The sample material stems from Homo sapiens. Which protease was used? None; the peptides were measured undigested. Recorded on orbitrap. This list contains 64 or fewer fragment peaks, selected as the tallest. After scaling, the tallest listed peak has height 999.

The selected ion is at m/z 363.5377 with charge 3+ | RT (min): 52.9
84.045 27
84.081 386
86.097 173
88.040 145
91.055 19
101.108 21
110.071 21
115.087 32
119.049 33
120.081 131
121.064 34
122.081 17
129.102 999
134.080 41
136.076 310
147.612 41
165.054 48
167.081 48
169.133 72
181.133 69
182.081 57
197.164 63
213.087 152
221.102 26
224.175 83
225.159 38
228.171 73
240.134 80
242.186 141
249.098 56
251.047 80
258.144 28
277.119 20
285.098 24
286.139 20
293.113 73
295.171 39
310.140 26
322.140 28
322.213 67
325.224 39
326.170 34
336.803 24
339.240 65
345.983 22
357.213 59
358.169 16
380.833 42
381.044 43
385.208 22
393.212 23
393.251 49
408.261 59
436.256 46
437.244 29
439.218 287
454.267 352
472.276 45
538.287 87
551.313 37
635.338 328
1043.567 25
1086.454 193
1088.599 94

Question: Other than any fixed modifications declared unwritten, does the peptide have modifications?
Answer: No, none to report.

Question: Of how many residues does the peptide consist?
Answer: The peptide is 9 residues long.

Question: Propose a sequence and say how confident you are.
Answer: KLPDPVKEY
ID confidence: near certain, 99%

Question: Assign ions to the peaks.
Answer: [(84.045, "imm. E-H2O"), (84.081, "imm. K-NH3"), (86.097, "imm. L/I"), (88.040, "imm. D"), (101.108, "a1"), (136.076, "imm. Y"), (182.081, "y1"), (224.175, "b2-H2O"), (225.159, "b2-NH3"), (242.186, "b2"), (293.113, "y2-H2O"), (310.140, "int PDP"), (322.213, "b3-NH3"), (325.224, "int PVK"), (326.170, "int LPD"), (339.240, "b3"), (357.213, "int VKE"), (436.256, "b4-H2O"), (437.244, "b4-NH3"), (439.218, "y3"), (454.267, "b4"), (538.287, "y4"), (551.313, "b5"), (635.338, "y5"), (1088.599, "parent")]

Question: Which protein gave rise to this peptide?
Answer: Leucine-rich repeat serine/threonine-protein kinase 2 (LRRK2, Q5S007), residues 2091 to 2099.

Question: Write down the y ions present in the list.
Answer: y1, y3, y4 and y5.

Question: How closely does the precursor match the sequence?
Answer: Against the calculated m/z of 363.5377, the error is -0.1 ppm.